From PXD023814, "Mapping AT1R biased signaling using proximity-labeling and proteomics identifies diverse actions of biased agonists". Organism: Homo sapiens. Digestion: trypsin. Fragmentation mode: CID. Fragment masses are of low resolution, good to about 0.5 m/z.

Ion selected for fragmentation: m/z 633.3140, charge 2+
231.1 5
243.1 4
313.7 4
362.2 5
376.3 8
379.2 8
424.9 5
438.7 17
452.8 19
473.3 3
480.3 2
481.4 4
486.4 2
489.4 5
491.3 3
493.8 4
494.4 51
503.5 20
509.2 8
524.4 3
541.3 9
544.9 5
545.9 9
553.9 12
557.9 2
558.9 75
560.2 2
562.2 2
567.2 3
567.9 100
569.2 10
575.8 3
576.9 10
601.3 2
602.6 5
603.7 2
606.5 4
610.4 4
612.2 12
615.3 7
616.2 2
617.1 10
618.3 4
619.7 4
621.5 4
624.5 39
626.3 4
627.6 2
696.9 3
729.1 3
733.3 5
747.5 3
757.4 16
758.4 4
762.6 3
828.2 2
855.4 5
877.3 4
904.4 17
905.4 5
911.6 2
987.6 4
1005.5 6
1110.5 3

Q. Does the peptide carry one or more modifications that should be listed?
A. Yes, this peptide carries a TMT 6/10/11-plex tag on the N-terminus.

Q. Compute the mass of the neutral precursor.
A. Mass (neutral) 1264.613 Da, computed as (m/z − 1.00728) × 2.

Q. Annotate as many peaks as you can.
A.
362.2	y3+
509.2	y4+
569.2	b3+
626.3	b4+
757.4	b5+
904.4	b6+
452.8	b6++
1005.5	b7+
503.5	b7++
567.9	b8++
243.1	y2-H2O+
491.3	y4-H2O+
987.6	b7-H2O+
494.4	b7-H2O++
558.9	b8-H2O++
541.3	a3+
624.5	parent-H2O++
758.4	b5+ M+1
905.4	b6+ M+1

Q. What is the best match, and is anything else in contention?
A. [TMT6plex]-AHMGMFTEL (prob. 99%)

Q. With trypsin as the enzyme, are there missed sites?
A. No missed sites.

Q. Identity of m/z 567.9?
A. The ion at m/z 567.9 is b8++, corresponding to the first 8 residues (AHMGMFTE), charge 2+.